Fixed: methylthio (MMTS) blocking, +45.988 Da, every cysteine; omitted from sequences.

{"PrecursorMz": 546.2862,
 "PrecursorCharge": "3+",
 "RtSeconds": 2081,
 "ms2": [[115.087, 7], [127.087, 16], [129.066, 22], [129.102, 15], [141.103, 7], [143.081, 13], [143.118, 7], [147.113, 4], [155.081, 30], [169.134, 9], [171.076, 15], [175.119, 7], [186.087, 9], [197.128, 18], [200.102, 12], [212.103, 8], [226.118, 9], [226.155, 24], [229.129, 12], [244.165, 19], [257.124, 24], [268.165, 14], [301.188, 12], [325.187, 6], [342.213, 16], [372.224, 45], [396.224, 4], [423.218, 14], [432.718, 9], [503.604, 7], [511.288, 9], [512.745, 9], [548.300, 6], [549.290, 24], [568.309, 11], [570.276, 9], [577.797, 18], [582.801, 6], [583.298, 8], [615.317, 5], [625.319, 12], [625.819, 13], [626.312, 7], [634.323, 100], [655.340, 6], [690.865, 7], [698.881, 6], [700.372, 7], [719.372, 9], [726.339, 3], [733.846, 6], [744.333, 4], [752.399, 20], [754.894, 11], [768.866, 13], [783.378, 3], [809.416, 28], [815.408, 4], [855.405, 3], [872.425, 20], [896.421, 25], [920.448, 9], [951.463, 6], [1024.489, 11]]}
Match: GAAGLP(+15.99)GPKGDRGDAGPK, moderate
Assignments:
* 634.323 = y13++
* 372.224 = y4
* 155.081 = internal GP
* 226.155 = y2-H2O
* 257.124 = b4
* 549.290 = y11++
* 129.066 = b2
* 872.425 = y9
* 244.165 = y2
* 577.797 = y12++
* 127.087 = internal GP-CO
* 129.102 = y1-H2O
* 171.076 = internal P(+15.99)G
* 625.819 = y13-H2O++ M+1
* 143.081 = internal AA
* 200.102 = b3
* 229.129 = a4
* 301.188 = y3
* 625.319 = y13-H2O++
* 754.894 = y16++
* 920.448 = b11-NH3
* 719.372 = y15++
* 226.118 = internal AGP
* 690.865 = y14++
* 503.604 = y16+++
* 626.312 = y13-H2O++ M+2
* 700.372 = y7
* 115.087 = internal AA-CO
* 147.113 = y1
* 815.408 = y8
* 396.224 = internal P(+15.99)GPK
* 855.405 = y9-NH3

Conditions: Source species: Homo sapiens. Recorded for this sample: material: nuclear extract of leukemia cells; treatment: IgG control pull-down; extract: BRD4 immunopurification, on-bead digest. Digestion: trypsin. Run on Q Exactive, fragmented with HCD.